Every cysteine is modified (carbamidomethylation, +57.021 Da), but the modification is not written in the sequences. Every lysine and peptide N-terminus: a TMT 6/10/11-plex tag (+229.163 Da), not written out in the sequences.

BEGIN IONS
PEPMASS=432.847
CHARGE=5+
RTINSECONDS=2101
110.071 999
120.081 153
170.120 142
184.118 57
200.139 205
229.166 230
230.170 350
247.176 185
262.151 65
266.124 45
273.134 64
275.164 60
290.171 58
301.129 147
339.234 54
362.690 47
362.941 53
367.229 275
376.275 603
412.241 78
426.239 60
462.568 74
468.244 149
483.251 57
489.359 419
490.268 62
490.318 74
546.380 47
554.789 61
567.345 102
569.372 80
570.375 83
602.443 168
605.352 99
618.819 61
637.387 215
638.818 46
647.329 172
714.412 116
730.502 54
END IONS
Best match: HISFHQEQGHQLLK
Match probability: 99%
Monoisotopic mass: 2159.2006 Da | Bond coverage: 12 of 13 | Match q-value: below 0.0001 | Precursor neutral mass: 2159.199 Da | Stretches of unproven order: I2-S3
Ions assigned: H immonium at 110.07; y1 at 376.28; y2 at 489.36; cleaved tag at 230.17; b1 at 367.23; b9 2+ at 647.33; y3 at 602.44; F immonium at 120.08; b4 at 714.41; b3 at 567.35; b6 2+ at 490.27; b8 2+ at 618.82; b7 2+ at 554.79; b5 2+ at 426.24; b1 2+ at 184.12; y4 at 730.50; a1 at 339.23; b9-NH3 2+ at 638.82; int HQ at 266.12

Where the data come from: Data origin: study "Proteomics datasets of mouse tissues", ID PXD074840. Sample species: Mus musculus. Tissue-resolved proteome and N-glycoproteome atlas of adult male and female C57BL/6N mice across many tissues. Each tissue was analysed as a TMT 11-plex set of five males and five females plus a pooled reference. The sample: strain: C57BL/6N; sex: male and female mixed in TMT set. For digestion, trypsin was used. Data were collected with HCD fragmentation on Orbitrap Exploris 240.